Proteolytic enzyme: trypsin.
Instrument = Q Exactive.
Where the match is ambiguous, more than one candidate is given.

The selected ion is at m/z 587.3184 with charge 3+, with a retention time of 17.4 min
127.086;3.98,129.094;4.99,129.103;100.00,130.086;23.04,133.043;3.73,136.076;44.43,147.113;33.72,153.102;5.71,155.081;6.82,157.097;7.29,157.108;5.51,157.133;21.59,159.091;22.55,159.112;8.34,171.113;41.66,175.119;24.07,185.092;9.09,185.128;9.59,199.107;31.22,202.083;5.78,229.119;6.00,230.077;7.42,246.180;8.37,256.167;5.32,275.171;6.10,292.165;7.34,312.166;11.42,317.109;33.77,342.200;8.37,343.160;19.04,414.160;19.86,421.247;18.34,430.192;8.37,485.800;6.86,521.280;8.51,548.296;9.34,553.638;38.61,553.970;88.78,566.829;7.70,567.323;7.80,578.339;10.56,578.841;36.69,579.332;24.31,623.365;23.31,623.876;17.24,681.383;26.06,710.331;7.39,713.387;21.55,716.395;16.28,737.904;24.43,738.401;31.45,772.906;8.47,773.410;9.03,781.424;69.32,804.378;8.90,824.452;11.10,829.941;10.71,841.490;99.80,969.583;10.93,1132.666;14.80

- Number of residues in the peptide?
  The peptide has 16 residues.

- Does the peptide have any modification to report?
  None to report.

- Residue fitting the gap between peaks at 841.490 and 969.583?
  The difference is 128.093, which corresponds to lysine (K), residue mass 128.095.

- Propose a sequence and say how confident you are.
  TPSNDLYKPLRAEGAK, probability 99%

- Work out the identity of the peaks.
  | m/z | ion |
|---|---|
| 147.113 | y1 |
| 275.171 | y3 |
| 841.490 | y8 |
| 421.247 | y8^2 |
| 969.583 | y9 |
| 1132.666 | y10 |
| 566.829 | y10^2 |
| 623.365 | y11^2 |
| 737.904 | y13^2 |
| 781.424 | y14^2 |
| 521.280 | y14^3 |
| 829.941 | y15^2 |
| 199.107 | b2 |
| 129.103 | y1-H2O |
| 130.086 | y1-NH3 |
| 824.452 | y8-NH3 |
| 772.906 | y14-NH3^2 |
| 171.113 | a2 |
| 317.109 | internal SND |
| 343.160 | internal NDL |
| 414.160 | internal PSND |
| 430.192 | internal SNDL |
| 567.323 | internal PLRAE |
| 136.076 | immonium Y |
| 738.401 | y13^2 13C |
| 773.410 | y14-NH3^2 13C |